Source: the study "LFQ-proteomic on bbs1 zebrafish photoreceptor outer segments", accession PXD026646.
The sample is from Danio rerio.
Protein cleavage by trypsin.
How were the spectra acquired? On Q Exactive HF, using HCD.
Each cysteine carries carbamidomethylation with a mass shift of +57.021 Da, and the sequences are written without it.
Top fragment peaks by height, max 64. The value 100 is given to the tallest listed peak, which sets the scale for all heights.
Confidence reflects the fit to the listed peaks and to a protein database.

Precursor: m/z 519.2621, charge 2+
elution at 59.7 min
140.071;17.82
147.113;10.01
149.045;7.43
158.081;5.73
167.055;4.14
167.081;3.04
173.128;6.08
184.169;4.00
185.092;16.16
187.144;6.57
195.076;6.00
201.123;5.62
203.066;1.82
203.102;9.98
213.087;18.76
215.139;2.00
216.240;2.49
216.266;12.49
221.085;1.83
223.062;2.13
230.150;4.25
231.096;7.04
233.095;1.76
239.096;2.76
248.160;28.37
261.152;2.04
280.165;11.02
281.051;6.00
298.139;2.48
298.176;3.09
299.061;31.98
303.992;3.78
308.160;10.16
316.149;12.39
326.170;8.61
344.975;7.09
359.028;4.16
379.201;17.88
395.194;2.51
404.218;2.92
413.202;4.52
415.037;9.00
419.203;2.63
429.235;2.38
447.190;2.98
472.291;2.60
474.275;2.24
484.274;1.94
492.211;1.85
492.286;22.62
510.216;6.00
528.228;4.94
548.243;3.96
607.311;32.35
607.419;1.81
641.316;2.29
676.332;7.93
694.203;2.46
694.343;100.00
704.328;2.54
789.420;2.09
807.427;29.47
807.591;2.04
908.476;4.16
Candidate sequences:
  ETLSDLMTK | firm
PTMs: none
Precursor error: -1.4 ppm
Explained intensity: 64%
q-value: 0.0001
Protein: Peripherin-2 (prph2b, Q6PBN3)
Residues: 314-322
Neutral mass: 1036.510 Da
Order taken from the database: none
Peak annotations: 147.113: y(1); 173.128: int(LS-CO); 187.144: int(TL-CO); 201.123: int(LS); 203.066: int(SD); 203.102: a(2); 213.087: b(2)-H2O; 215.139: int(TL); 230.150: y(2)-H2O; 231.096: b(2); 233.095: int(MT); 248.160: y(2); 298.139: int(LSD-H2O); 316.149: int(LSD); 326.170: b(3)-H2O; 379.201: y(3); 404.218: y(7)^2; 413.202: b(4)-H2O; 429.235: int(LSDL); 447.190: int(SDLM); 474.275: y(4)-H2O; 492.286: y(4); 528.228: b(5)-H2O; 607.311: y(5); 641.316: b(6)-H2O; 676.332: y(6)-H2O; 694.343: y(6); 789.420: y(7)-H2O; 807.427: y(7); 908.476: y(8)